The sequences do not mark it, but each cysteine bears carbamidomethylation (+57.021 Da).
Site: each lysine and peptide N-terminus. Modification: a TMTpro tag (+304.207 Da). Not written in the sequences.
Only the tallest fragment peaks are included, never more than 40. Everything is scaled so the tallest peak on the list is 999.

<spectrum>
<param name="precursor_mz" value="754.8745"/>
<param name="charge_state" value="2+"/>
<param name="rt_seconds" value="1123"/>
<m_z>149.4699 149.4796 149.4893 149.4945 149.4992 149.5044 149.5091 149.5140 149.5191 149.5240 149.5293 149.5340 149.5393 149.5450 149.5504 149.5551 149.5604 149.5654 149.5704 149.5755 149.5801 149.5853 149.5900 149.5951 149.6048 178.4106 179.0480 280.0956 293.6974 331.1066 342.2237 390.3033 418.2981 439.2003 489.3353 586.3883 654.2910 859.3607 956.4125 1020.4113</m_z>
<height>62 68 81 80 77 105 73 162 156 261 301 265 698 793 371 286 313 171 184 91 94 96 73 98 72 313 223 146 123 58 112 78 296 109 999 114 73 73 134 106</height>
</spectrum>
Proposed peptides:
* LAPPPM[+15.9949]SQSTC [confident, 98%]
Formula: C57[13C]7H106N14[15N]2O21S2
Calculated mass: 1507.7335 Da
Precursor mass error: +0.6 ppm
Intensity explained: 29%
Backbone bonds with an ion: 5 of 10
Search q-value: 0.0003
Specificity: one end was not made by the enzyme
Ions assigned: b2 489.3353 | b1 418.2981 | y1 179.0480 | y2 280.0956 | y9-CH4SO 956.4125 | b3 586.3883 | int. PPPM[+15.9949] 439.2003 | y9 1020.4113 | a1 390.3033 | int. PPPM[+15.9949]SQ 654.2910 | y8-CH4SO 859.3607

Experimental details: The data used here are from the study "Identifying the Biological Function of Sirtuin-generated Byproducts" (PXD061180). Species sampled: Homo sapiens. Conditions of this sample: strain: HCT116; material: cell lysate; extract: soluble fraction after 48-58 °C heat gradient; multiplexed treatments: water control, O-acetyl-ADP-ribose, ADP-ribose, nicotinamide, NAD, AMP (1 mM each). Proteolysis was carried out with trypsin. Tandem mass spectra were obtained on Orbitrap Fusion Lumos by means of HCD fragmentation.